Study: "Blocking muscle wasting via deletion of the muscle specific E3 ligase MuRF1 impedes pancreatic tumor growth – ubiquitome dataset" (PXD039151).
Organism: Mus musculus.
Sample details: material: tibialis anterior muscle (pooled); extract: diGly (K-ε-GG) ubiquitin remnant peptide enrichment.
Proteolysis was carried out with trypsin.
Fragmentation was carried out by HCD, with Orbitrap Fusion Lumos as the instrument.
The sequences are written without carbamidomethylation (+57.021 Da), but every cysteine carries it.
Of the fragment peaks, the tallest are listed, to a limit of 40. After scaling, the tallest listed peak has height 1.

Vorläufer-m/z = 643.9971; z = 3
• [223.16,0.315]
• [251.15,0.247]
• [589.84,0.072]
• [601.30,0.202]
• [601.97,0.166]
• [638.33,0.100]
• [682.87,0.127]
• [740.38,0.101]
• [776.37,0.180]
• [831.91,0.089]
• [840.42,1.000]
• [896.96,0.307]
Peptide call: HIAEDADRKYEEVARK
Assignment confidence: fairly high
Close rivals: none found
Modified residues: none; Chemical formula: C82H132N26O28; Calculated mass: 1928.9704 Da; Share of listed intensity explained: 81%; Taxon: Mus musculus; Observed mass: 1928.969 Da; Order taken from the database: A3-E4, A6-D7, R8-K16
Peak labels:
* 223.16 = a2
* 251.15 = b2
* 589.84 = y9++
* 638.33 = parent-NH3+++
* 682.87 = y11++
* 740.38 = y12++
* 831.91 = y14-NH3++
* 840.42 = y14++
* 896.96 = y15++